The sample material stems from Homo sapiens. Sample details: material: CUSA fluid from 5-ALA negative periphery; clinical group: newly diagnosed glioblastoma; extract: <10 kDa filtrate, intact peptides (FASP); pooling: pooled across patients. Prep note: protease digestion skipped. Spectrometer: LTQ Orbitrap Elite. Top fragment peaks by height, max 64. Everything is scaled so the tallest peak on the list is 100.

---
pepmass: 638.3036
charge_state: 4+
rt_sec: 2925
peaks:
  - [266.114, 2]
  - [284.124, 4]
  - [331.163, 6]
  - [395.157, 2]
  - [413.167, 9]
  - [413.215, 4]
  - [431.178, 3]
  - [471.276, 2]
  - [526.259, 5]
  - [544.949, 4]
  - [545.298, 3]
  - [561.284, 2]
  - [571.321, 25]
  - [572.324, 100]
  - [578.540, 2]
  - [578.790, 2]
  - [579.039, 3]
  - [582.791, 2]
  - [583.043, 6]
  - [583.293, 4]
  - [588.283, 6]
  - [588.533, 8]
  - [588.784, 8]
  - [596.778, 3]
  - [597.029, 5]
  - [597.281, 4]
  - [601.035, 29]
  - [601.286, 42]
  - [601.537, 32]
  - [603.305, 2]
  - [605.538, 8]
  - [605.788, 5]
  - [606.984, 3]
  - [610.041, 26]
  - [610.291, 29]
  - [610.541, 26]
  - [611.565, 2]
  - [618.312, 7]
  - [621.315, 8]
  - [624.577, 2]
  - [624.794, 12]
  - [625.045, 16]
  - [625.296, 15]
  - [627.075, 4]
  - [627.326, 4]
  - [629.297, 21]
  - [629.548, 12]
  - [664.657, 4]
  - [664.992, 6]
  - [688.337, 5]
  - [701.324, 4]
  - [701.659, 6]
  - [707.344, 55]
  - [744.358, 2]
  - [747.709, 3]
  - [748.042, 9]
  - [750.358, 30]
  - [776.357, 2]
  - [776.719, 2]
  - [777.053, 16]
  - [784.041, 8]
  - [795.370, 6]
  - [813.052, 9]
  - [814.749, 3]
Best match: (ac)-ASTEGANNMPKQVEVRMHDSHLG - probable
Formula: C104H168N34O37S2
Share of listed intensity explained: 34%
Cleavages seen: 9 of 22
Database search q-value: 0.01
Source protein: Excitatory amino acid transporter 2 (SLC1A2, P43004)
Protein positions: 2-24
Species: Homo sapiens
Order not shown by the fragments: T3-E4, N7-M9, P10-E14, V15-M17, H18-D19, S20-G23
Fragment assignments:
b3-H2O: 284.124
b4-H2O: 413.167
y4: 413.215
b4: 431.178
y9 2+: 526.259
y14 3+: 544.949
y21 4+: 588.283
y21 4+ isotope: 588.533
y21 4+ 2nd isotope: 588.784
y22 4+: 610.041
y22 4+ isotope: 610.291
y22 4+ 2nd isotope: 610.541
b17 3+: 629.297
y17 3+: 664.657
y17 3+ isotope: 664.992
y18 3+: 688.337
y19 3+: 707.344
y21 3+: 784.041
y22 3+: 813.052